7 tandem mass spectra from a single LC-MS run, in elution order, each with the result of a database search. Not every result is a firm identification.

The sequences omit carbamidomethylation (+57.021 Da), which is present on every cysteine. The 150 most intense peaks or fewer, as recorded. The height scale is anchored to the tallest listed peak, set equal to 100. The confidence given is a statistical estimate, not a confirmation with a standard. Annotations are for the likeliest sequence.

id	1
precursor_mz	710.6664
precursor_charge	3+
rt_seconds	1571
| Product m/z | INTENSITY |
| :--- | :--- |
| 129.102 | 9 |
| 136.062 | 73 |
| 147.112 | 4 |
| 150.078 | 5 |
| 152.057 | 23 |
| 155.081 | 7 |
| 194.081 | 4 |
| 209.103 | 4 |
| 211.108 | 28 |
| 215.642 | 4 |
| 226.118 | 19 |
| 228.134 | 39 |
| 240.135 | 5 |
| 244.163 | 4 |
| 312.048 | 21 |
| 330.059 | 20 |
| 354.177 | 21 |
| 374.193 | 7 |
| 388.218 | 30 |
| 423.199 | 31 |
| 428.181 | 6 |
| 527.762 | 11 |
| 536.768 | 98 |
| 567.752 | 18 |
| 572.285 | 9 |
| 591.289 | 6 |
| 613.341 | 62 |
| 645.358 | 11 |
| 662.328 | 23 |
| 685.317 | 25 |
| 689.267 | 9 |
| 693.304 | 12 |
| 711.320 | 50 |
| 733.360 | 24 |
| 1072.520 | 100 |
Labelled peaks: 129.102 y1-H2O, 147.112 y1, 155.081 int PG, 211.108 b2-NH3, 226.118 int QP, 228.134 b2, 240.135 int PAA, 354.177 int QPQ, 388.218 y4, 428.181 int PGGTD, 527.762 y11-H2O 2+, 536.768 y11 2+, 572.285 y12 2+, 645.358 y6, 689.267 int PQQS(+79.97)PA, 1072.520 y11
Best candidate: VQPQQS(+79.97)PAAAPGGTDEKPSGK
ID confidence: 90%
Close rivals: none

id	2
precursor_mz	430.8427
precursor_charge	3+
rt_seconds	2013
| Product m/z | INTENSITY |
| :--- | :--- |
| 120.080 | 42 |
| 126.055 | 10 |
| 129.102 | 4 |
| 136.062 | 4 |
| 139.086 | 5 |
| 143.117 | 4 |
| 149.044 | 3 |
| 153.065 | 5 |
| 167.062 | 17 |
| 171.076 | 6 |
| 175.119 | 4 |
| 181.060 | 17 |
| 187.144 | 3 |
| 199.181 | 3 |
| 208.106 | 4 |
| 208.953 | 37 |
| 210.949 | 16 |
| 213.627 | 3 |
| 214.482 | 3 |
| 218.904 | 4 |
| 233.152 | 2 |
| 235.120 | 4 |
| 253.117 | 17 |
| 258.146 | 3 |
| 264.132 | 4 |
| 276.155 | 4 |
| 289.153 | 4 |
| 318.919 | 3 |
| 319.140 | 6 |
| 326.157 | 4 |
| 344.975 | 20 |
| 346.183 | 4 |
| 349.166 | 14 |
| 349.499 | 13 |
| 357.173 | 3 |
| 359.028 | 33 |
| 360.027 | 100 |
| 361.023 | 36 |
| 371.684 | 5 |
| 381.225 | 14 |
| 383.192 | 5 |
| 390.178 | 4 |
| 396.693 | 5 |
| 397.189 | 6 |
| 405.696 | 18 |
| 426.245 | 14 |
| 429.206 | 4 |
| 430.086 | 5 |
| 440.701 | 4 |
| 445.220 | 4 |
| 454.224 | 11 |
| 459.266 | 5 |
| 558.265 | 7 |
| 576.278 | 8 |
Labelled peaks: 120.080 F immonium, 253.117 y2, 357.173 y6 2+, 390.178 y3, 396.693 y7-H2O 2+, 405.696 y7 2+, 445.220 y8-H2O 2+, 454.224 y8 2+, 558.265 y5-H2O, 576.278 y5
Best candidate: ESS(+79.97)PPHSVHSF
ID confidence: 75%
Close rivals: ES(+79.97)SPPHSVHSF 25%
The peaks do not settle the modification site.

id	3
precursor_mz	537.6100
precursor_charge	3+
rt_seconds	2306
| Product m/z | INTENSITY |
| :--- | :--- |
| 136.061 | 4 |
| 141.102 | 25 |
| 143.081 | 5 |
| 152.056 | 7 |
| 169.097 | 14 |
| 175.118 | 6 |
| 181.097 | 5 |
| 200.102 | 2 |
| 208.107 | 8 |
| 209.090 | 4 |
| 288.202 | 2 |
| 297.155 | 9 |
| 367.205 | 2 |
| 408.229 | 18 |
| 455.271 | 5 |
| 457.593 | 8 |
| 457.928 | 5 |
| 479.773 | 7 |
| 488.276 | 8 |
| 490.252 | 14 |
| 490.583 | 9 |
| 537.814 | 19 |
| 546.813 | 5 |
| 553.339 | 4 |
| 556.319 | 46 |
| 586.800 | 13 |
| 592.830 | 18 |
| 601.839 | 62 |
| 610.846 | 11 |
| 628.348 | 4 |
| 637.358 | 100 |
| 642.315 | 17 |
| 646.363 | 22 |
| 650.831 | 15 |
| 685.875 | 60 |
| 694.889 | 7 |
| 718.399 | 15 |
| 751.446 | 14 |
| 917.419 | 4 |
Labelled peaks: 141.102 int AP-CO, 143.081 b2, 169.097 int AP, 175.118 y1, 200.102 int AQ, 288.202 y2, 297.155 int PAQ, 455.271 int AQVR, 488.276 y9-H3PO4 2+, 490.252 y13 3+, 490.583 y13 3+ isotope, 556.319 y5, 586.800 y10 2+, 601.839 y11-H3PO4 2+, 637.358 y12-H3PO4 2+, 642.315 y11-NH3 2+, 650.831 y11 2+, 917.419 y8
Best candidate: AAPAQVRPPS(+79.97)PGNIR
ID confidence: 99%
Close rivals: none

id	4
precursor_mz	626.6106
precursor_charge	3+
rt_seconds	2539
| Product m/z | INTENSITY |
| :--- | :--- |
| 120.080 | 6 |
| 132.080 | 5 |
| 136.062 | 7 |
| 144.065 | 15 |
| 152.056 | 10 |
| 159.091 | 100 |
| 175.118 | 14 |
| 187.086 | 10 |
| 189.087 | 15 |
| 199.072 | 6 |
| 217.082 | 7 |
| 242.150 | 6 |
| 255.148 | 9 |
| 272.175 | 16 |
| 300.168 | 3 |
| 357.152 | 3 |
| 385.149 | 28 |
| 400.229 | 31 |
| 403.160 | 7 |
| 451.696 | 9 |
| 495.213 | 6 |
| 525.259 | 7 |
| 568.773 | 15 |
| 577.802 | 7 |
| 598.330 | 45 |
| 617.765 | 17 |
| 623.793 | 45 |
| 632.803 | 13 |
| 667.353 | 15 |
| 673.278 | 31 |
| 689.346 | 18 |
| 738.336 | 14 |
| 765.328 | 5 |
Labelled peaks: 159.091 W immonium, 175.118 y1, 189.087 a2, 199.072 b2-H2O, 217.082 b2, 242.150 int LQ, 272.175 int WL-CO, 300.168 int WL, 385.149 b3-H2O, 400.229 y3, 403.160 b3, 451.696 y7 2+, 495.213 y8 2+, 525.259 y10-H3PO4 2+, 568.773 y11-H3PO4 2+, 598.330 y5, 617.765 y11 2+, 632.803 y12-H3PO4 2+, 667.353 y6-H3PO4, 673.278 y12-NH3 2+, 689.346 y13-H3PO4 2+, 738.336 y13 2+, 765.328 y6
Best candidate: DTWLQSASSHS(+79.97)PTPQR
ID confidence: 98%
Close rivals: none

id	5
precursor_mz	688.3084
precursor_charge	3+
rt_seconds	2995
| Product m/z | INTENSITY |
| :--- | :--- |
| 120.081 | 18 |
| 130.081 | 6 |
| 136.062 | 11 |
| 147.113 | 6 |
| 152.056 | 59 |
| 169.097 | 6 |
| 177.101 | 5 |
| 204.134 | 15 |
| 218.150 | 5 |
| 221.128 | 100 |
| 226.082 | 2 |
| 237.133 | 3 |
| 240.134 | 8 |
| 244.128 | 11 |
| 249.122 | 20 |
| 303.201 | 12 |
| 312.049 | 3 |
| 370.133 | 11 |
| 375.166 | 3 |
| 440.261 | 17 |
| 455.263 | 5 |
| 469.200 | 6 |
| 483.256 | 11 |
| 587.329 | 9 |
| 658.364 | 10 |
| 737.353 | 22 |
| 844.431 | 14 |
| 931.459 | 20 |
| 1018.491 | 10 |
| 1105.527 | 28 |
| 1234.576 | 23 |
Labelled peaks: 120.081 F immonium, 147.113 y1, 204.134 y2, 221.128 a2, 237.133 int HV, 244.128 int SGV, 249.122 b2, 303.201 y3, 375.166 b4-H2O, 440.261 y4, 587.329 y5, 658.364 y6, 737.353 y15-H3PO4 2+, 844.431 y8, 931.459 y9, 1018.491 y10, 1105.527 y11, 1234.576 y12
Best candidate: TFSGVAS(+79.97)VESSSGEAFHVGK
ID confidence: 85%
Close rivals: TFS(+79.97)GVASVESSSGEAFHVGK 15%
The peaks do not settle the modification site.

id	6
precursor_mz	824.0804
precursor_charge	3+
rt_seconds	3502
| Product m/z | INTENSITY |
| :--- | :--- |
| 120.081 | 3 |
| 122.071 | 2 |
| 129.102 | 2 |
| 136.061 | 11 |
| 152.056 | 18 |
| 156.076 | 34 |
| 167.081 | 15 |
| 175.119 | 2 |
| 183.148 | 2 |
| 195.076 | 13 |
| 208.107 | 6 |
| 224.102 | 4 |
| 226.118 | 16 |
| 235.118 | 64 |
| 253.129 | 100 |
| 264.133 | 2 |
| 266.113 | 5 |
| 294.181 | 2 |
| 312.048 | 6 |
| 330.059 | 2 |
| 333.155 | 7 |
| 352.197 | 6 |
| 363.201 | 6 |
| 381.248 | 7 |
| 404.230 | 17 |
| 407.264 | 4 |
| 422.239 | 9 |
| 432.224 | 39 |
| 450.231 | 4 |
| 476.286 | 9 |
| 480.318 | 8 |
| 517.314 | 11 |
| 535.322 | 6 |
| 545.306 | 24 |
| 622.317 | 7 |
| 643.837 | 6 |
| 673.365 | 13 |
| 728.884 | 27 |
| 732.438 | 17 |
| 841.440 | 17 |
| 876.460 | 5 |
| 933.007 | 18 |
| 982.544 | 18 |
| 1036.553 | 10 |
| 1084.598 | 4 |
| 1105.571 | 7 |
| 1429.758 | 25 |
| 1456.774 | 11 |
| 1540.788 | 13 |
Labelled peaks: 120.081 F immonium, 156.076 y1, 226.118 int GPA, 235.118 y2-H2O, 253.129 y2, 294.181 int PPV, 352.197 y3, 381.248 int PGLL, 407.264 int PPVL, 450.231 b5-H3PO4, 480.318 int PGLLV, 535.322 int PPVLQ, 728.884 y14 2+, 732.438 y7, 841.440 y17 2+, 1456.774 y14
Best candidate: SS(+79.97)PPVLQGPAPAGFSQHPGLLVPH
ID confidence: 50%
Close rivals: S(+79.97)SPPVLQGPAPAGFSQHPGLLVPH 35%
The peaks do not settle the modification site.

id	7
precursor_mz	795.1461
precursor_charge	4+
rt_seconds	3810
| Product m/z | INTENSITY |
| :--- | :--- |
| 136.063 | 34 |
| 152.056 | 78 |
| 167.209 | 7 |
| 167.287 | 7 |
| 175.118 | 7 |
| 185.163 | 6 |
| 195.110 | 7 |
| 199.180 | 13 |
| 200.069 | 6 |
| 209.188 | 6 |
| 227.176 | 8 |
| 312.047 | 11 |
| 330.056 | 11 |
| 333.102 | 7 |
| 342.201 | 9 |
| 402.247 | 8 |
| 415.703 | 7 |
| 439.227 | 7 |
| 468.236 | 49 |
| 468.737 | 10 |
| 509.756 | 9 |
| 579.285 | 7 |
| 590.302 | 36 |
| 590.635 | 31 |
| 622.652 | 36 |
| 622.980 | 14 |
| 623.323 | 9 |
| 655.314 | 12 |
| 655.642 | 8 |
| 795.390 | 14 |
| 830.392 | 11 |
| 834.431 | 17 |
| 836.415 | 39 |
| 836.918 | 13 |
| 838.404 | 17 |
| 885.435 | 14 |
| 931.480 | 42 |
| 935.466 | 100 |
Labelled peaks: 175.118 y1, 195.110 int PP, 199.180 a2, 227.176 b2, 342.201 b3, 402.247 y3, 439.227 int PNNL, 468.236 y8 2+, 468.737 y8 2+ isotope, 509.756 y9-H3PO4 2+, 655.314 y17 3+, 830.392 b7, 836.415 y15-H3PO4 2+, 836.918 y15-H3PO4 2+ isotope, 838.404 y7, 935.466 y8
Best candidate: LLDYPNNLLSAPPPDVTQLT(+79.97)PPSHDLNR
ID confidence: 75%
Close rivals: LLDYPNNLLSAPPPDVT(+79.97)QLTPPSHDLNR 10%; LLDYPNNLLS(+79.97)APPPDVTQLTPPSHDLNR 5%
The peaks do not settle the modification site.

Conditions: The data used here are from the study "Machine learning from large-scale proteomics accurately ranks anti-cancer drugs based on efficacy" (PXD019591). The sample is from Homo sapiens. Proteomic and phosphoproteomic profiling of a panel of AML, esophageal and hepatocellular carcinoma cell lines, each grown in three independent cultures, to train a machine learning model that ranks anti-cancer drugs by efficacy. Runs are basal profiles without drug treatment. Urea lysis, trypsin digestion, Oasis HLB desalting, TiO2 phosphopeptide enrichment; LC-MS/MS on Dionex UltiMate 3000 with Q Exactive Plus, 60 min gradient, data-dependent HCD acquisition. The sample: material: cancer cell line. Protease: trypsin. Which instrument? Q Exactive Plus.